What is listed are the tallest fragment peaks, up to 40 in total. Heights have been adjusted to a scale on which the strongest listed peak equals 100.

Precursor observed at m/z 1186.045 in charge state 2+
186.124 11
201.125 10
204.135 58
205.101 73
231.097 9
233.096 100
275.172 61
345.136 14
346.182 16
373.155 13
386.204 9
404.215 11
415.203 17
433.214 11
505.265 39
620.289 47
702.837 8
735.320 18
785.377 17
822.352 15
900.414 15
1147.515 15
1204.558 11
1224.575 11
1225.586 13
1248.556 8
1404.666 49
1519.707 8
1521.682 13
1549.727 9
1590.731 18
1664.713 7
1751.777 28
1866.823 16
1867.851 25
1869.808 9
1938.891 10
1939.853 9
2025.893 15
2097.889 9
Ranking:
1) TMISAGGYADTRPVESN[+0.9840]DTEAGK | confident
Monoisotopic mass: 2370.0645 Da
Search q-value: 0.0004
Protein's organism: Nitrospira moscoviensis
Stretches of unproven order: T1-M2, G6-Y8, T11-R12, P13-E15, G22-K23
Assigned peaks: 186.12 is y2-H2O, 201.13 is int. IS, 204.14 is y2, 205.10 is a2, 231.10 is int. TE, 233.10 is b2, 275.17 is y3, 346.18 is b3, 386.20 is y4-H2O, 404.22 is y4, 415.20 is b4-H2O, 433.21 is b4, 505.27 is y5, 620.29 is y6, 702.84 is y13++, 735.32 is y7, 822.35 is y8, 1147.52 is y11, 1224.58 is b12, 1225.59 is b12 isotope, 1404.67 is y13, 1519.71 is y14, 1549.73 is b15, 1590.73 is y15, 1751.78 is b17, 1866.82 is b18, 1867.85 is y18, 1938.89 is y19, 2025.89 is y20

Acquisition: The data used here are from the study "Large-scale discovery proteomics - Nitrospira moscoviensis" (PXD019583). The sample analysed here came from Nitrospira moscoviensis. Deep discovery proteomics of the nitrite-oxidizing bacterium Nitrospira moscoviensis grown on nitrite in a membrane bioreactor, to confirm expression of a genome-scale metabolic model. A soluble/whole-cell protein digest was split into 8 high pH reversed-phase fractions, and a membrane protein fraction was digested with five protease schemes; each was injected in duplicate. Sample conditions: strain: M-1; genome: NZ_CP011801.1; material: cells; medium: NOB mineral salts medium with nitrite; setting: membrane bioreactor, steady state; extract: membrane protein fraction (DDM solubilised). The proteins had been digested by trypsin. The experiment used Q Exactive as its mass spectrometer.